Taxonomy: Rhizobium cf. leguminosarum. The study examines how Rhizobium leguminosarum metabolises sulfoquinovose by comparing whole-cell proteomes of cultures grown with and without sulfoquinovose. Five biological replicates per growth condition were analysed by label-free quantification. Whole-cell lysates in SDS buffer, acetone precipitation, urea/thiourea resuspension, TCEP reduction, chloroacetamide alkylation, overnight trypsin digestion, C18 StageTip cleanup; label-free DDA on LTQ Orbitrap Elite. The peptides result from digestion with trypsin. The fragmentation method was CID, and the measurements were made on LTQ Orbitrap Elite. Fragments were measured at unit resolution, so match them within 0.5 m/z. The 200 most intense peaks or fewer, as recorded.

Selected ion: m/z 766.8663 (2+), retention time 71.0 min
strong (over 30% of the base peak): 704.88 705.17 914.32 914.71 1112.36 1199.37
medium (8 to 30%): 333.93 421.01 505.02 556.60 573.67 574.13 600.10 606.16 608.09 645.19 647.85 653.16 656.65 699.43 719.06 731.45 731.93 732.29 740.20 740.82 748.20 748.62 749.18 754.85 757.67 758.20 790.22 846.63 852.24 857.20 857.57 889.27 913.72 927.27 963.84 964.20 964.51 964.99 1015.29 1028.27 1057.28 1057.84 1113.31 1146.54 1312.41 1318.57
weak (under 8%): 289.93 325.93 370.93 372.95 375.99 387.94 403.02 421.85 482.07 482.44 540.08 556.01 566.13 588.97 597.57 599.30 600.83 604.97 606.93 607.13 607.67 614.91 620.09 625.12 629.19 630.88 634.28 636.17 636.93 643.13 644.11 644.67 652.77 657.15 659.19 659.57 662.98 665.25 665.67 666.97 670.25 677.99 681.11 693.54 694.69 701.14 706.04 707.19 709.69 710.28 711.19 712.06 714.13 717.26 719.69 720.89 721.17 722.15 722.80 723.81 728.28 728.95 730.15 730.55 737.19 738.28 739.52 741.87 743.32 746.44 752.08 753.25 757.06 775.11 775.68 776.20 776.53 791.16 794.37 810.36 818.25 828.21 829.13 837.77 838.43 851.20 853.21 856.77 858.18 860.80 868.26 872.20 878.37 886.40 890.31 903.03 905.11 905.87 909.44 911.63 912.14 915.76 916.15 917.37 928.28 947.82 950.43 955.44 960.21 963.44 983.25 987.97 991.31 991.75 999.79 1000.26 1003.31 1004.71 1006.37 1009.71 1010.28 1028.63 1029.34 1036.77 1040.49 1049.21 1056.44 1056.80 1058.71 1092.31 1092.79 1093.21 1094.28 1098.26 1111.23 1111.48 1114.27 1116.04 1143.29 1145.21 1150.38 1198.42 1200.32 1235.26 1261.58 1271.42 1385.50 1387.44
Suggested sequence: GYLSPYFVTN(deam)QDK
Confidence: 0.65
Competing matches: GYLSPYFVTNQ(deam)DK 0.30
The site of the modification is ambiguous.
Precursor neutral mass: 1531.718 Da
Ion assignments for the first candidate: 505.02: y4, 606.16: y5 +T, 705.17: y6 +V, 852.24: y7 +F, 1015.29: y8 +Y, 1112.36: y9 +P, 556.60: y9^2, 1199.37: y10 +S, 600.10: y10^2, 1312.41: y11 +L, 656.65: y11^2, 333.93: b3 +GYL, 421.01: b4 +S, 681.11: b6 +PY, 828.21: b7 +F, 927.27: b8 +V, 1028.27: b9 +T, 1143.29: b10 +N(deam), 1271.42: b11 +Q, 403.02: b4-H2O, 653.16: a6, 757.67: precursor-H2O^2, 421.85: b4 iso1, 706.04: y6 iso1, 829.13: b7 iso1, 853.21: y7 iso1, 928.28: b8 iso1, 1113.31: y9 iso1, 1200.32: y10 iso1